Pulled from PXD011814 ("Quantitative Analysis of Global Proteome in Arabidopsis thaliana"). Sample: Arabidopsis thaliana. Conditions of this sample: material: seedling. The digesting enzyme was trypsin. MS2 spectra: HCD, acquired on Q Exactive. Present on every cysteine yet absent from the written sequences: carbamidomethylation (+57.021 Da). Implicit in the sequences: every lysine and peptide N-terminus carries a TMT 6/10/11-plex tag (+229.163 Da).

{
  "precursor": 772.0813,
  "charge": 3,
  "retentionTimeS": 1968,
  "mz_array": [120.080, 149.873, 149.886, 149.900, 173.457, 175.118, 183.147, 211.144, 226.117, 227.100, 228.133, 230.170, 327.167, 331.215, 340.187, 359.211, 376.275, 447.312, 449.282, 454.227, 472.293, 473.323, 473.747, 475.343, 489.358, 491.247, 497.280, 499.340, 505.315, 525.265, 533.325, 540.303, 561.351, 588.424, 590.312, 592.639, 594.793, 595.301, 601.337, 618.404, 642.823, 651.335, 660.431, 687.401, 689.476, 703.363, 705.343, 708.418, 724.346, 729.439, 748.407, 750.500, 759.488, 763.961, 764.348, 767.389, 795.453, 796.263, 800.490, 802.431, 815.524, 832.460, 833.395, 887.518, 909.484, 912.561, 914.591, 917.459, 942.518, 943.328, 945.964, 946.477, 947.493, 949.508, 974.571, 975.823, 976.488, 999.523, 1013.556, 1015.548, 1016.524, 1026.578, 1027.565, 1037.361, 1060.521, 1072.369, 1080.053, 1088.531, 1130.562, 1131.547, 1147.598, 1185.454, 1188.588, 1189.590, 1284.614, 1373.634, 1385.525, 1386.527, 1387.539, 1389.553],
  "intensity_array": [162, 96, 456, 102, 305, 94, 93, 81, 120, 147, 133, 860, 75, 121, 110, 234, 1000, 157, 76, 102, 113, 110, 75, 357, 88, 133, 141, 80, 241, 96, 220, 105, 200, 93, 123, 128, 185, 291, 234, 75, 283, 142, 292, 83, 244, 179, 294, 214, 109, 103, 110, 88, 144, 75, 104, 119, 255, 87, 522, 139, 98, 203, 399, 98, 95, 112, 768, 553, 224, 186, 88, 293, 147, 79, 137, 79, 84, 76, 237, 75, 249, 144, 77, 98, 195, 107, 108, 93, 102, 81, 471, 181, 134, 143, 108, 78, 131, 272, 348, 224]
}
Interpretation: TCVDQLNQIAFSFNAK - 0.99
Formula: C97[13C]8H166N24[15N]2O30S; Theoretical neutral mass: 2313.2193 Da; Explained intensity: 28%; Bonds covered: 15 of 15; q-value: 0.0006
Peak labels: immonium F = 120.080, intact tag = 230.170, b1 = 331.215, y1 = 376.275, y2 = 447.312, b2 = 491.247, y3 = 561.351, b3 = 590.312, b4 = 705.343, y4 = 708.418, y5 = 795.453, b5 = 833.395, y6 = 942.518, b6 = 946.477, y7 = 1013.556, b7 = 1060.521, b8 = 1188.588, b8 isotope = 1189.590